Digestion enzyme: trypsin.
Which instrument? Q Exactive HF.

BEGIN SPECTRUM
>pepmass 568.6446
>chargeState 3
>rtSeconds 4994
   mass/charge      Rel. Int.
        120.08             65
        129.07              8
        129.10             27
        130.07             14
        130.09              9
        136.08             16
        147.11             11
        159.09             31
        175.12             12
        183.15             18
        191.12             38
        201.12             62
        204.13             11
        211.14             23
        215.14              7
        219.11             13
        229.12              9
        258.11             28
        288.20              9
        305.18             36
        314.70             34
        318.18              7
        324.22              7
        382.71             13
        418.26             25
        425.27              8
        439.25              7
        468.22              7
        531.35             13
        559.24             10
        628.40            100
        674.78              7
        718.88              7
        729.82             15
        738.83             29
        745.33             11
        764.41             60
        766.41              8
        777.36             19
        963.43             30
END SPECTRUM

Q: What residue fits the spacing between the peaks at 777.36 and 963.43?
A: It works out to 186.07, which fits tryptophan (W) (residue mass 186.08).

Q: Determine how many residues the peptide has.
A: Length: 14 residues.

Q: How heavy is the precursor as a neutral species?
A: Neutral mass: 1702.912 Da; formula: (m/z − 1.00728) × 3.

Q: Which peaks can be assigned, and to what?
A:
y(1) +K: 147.11
y(2) +G: 204.13
y(3) +T: 305.18
y(4) +I: 418.26
y(5) +L: 531.35
y(6) +P: 628.40
y(6)++: 314.70
b(2) +AF: 219.11
b(6): 777.36
b(7) +W: 963.43
y(1)-H2O: 129.10
y(1)-NH3: 130.09
y(4)-NH3++: 201.12
a(2): 191.12
int. IP-CO: 183.15
int. IP: 211.14
int. IT: 215.14
int. IPL: 324.22
Imm-F: 120.08
Imm-W: 159.09

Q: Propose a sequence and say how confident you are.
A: AFWDKEWIPLITGK
Estimated probability: 0.99

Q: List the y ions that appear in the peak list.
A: y1, y2, y3, y4, y5 and y6.

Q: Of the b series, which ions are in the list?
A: b2, b6 and b7.

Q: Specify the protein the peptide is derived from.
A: BRO1 domain-containing protein (A0A7M7T975), residues 234 to 247; the same sequence is also encoded elsewhere (other genes: 3).